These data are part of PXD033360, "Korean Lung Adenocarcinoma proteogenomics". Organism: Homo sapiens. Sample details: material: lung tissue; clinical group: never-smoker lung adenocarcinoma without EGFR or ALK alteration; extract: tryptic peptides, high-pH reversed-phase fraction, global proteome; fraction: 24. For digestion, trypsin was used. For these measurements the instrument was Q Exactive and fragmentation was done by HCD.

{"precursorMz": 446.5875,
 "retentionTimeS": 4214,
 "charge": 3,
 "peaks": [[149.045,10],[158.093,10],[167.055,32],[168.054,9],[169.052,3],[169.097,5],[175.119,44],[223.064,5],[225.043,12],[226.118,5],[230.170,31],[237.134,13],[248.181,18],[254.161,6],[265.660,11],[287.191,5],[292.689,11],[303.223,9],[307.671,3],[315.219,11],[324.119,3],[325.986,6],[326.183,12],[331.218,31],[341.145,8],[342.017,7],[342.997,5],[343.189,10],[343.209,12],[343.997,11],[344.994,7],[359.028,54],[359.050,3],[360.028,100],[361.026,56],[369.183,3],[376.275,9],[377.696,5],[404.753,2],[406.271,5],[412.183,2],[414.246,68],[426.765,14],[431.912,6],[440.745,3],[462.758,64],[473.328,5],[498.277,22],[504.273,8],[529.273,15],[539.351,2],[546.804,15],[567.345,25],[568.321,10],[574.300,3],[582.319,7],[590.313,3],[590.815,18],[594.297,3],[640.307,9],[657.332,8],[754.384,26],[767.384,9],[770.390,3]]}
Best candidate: [+229.1629]-TPRPQDAPAR
Confidence: 0.99
Runners-up: none in contention
Modifications: a TMT 6/10/11-plex tag on the N-terminus | Precursor mass error: -0.6 ppm | Intensity explained: 49% | Bond coverage: 8 of 9 | Source protein: Cordon-bleu protein-like 1 (COBLL1, Q53SF7) | Species: Homo sapiens | Measured neutral mass: 1336.741 Da | Order not fixed by the main ion series: P2-R3
Marked peaks:
mz,ion
158.09,y1-NH3
169.10,AP internal
175.12,y1
226.12,PQ internal
230.17,intact tag
254.16,PR internal
292.69,b3²⁺
303.22,a1
326.18,y3-NH3
331.22,b1
341.15,PQD internal
343.21,y3
369.18,y7-NH3²⁺
377.70,y7²⁺
412.18,PQDA internal
414.25,y4
462.76,b6²⁺
498.28,b7²⁺
504.27,y9²⁺
529.27,y5
546.80,b8²⁺
567.35,b3-NH3
582.32,b9²⁺
594.30,PRPQD internal
640.31,y6-NH3
657.33,y6
754.38,y7